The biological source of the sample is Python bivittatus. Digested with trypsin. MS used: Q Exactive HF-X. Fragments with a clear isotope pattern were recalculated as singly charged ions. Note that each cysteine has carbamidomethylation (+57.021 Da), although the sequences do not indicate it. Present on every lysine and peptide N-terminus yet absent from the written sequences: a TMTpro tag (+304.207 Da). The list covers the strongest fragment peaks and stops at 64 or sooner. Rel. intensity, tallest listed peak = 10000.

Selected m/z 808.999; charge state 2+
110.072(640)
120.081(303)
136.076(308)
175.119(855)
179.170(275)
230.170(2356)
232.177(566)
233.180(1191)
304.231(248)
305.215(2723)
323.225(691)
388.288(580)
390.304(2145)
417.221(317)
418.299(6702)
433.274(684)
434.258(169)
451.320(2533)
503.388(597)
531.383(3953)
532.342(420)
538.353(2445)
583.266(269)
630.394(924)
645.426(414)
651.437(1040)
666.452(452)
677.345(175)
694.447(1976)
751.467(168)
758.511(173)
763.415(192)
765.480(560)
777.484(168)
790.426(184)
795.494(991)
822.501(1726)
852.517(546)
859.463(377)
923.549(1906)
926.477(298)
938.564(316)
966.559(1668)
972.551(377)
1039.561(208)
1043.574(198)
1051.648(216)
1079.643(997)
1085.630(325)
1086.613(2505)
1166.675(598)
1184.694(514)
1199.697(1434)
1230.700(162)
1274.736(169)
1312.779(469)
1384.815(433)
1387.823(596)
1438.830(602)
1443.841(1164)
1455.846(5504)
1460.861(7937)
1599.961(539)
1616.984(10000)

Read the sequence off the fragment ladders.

Precursor m/z 808.999 at 2+ works out to 1615.983 Da neutral mass.

y-ion series, C-terminus onward, starting at 19.018 (water plus a proton):
y1 451.320: +432.302 = K(+304.21)
y2 538.353: +87.033 = S
y3 651.437: +113.084 = L/I
y4 765.480: +114.043 = N
y5 822.501: +57.021 = G
y6 923.549: +101.048 = T
y7 1086.613: +163.064 = Y
y8 1199.697: +113.084 = L/I
Last y ion to MH+: 417.29 = L/I with the terminal +304.21

b ladder as read from the N-terminus, with a proton (1.007) as the base:
b1 418.299: +417.292 = L/I with the terminal +304.21
b2 531.383: +113.084 = L/I
b3 694.447: +163.064 = Y
b4 795.494: +101.047 = T
b5 852.517: +57.023 = G
b6 966.559: +114.042 = N
b7 1079.643: +113.084 = L/I
b8 1166.675: +87.032 = S
End of the b ladder to MH+ - H2O: 432.31 = K(+304.21)

The peptide assignment is LIYTGNLSK, for which the calculated mass is 1615.979 Da. The mass differences alone cannot distinguish L from I.

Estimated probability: 0.99
Fragment annotation: [(451.32, "y1"), (538.35, "y2"), (651.44, "y3"), (765.48, "y4"), (822.50, "y5"), (923.55, "y6"), (1086.61, "y7"), (1199.70, "y8"), (418.30, "b1"), (531.38, "b2"), (694.45, "b3"), (795.49, "b4"), (852.52, "b5"), (966.56, "b6"), (1079.64, "b7"), (1166.68, "b8"), (777.48, "b4-H2O"), (390.30, "a1"), (503.39, "a2"), (666.45, "a3"), (938.56, "a6"), (1051.65, "a7"), (1616.98, "precursor"), (136.08, "imm. Y"), (305.22, "intact tag")]